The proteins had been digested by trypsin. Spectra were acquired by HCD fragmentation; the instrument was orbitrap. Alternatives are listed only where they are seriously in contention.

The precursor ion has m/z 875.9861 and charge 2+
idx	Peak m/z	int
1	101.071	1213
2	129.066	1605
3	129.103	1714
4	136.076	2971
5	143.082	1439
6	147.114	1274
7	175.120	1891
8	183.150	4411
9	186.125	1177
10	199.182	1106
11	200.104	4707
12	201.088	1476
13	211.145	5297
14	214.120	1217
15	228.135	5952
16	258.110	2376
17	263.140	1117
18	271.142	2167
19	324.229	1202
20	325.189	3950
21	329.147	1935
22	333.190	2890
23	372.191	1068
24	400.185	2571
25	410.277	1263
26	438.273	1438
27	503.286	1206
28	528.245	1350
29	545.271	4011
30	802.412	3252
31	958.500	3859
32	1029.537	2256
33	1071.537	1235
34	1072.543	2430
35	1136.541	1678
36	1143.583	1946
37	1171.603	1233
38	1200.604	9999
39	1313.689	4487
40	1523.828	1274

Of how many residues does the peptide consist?
18 amino acid residues.

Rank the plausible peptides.
INPLIGNAGVSAVPDSAR
Confidence: very likely, 90%

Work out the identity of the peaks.
101.07 internal AG-CO, 129.07 internal AG, 175.12 y1, 183.15 internal PL-CO, 211.15 internal PL, 228.14 b2, 324.23 internal PLI, 325.19 b3, 333.19 y3, 410.28 a4, 438.27 b4, 528.25 y5-NH3, 545.27 y5, 802.41 y8, 958.50 y10, 1029.54 y11, 1143.58 y12, 1200.60 y13, 1313.69 y14, 1523.83 y16